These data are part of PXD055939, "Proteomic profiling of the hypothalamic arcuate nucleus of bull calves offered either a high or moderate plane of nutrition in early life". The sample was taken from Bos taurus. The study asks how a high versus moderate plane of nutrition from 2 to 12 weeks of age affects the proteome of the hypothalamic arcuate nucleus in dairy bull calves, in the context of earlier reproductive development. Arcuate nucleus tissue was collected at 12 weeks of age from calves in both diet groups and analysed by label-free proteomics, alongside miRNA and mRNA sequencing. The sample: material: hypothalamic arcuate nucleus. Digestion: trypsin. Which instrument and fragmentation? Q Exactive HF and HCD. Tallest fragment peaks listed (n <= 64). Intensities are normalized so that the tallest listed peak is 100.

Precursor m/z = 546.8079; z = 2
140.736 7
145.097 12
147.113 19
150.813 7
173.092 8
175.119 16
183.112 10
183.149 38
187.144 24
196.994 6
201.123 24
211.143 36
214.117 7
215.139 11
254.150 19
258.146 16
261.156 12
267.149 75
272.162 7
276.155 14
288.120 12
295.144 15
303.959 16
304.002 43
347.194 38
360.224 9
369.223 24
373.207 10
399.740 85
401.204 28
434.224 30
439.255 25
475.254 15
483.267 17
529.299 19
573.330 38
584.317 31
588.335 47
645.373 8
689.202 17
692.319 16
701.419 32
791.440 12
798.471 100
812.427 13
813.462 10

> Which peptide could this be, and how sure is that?
FFPLIDVNK - high

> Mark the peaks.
[(798.471, "y7"), (399.740, "y7++"), (267.149, "a2"), (588.335, "y5"), (701.419, "y6"), (439.255, "int(PLID)"), (147.113, "y1"), (475.254, "y4"), (295.144, "b2"), (261.156, "y2"), (360.224, "y3")]

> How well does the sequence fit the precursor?
theoretical_mz=546.8080; error=-0.3 ppm.

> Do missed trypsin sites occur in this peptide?
Count: 0.